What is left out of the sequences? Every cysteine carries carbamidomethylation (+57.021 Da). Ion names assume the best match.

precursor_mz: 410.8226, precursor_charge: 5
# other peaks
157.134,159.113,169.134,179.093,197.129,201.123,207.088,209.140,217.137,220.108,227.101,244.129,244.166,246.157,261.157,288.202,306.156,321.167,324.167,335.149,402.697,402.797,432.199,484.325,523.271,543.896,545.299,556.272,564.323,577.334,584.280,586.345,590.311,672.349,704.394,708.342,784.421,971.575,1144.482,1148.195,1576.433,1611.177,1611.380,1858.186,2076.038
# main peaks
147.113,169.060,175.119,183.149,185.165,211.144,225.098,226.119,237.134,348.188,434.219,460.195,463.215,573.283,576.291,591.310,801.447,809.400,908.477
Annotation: 147.113 is y(1)+ +K, 261.157 is y(2)+ +N, 348.188 is y(3)+ +S, 463.215 is y(4)+ +D, 591.310 is y(5)+ +K, 704.394 is y(6)+ +I, 801.447 is y(7)+ +P, 244.129 is y(2)-NH3+, 784.421 is y(7)-NH3+, 169.060 is b(2)-H2O+, 460.195 is b(5)-H2O+, 573.283 is b(6)-H2O+, 672.349 is b(7)-H2O+, 809.400 is b(8)-H2O+, 908.477 is b(9)-H2O+, 523.271 is b(10)-H2O++, 169.134 is internal-VP-CO, 183.149 is internal-PI-CO, 197.129 is internal-VP, 207.088 is internal-HS-H2O, 209.140 is internal-VH-CO, 211.144 is internal-PI, 225.098 is internal-HS, 237.134 is internal-VH, 306.156 is internal-VHS-H2O, 324.167 is internal-VHS
Peptide candidates:
1. EGGPHLVHVHSVPIKDSNK | 0.90
PTMs: none | Molecular formula: C90H144N28O27 | Cleavages seen: 7 of 18 | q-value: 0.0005 | Measured neutral mass: 2049.077 Da | Residues the ladder does not order: E1-V12

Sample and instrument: The sample originates from Schistosoma mansoni. Sample details: material: esophageal fragment; time: adult, 45 days after mouse infection. Peptides were produced with trypsin as the protease.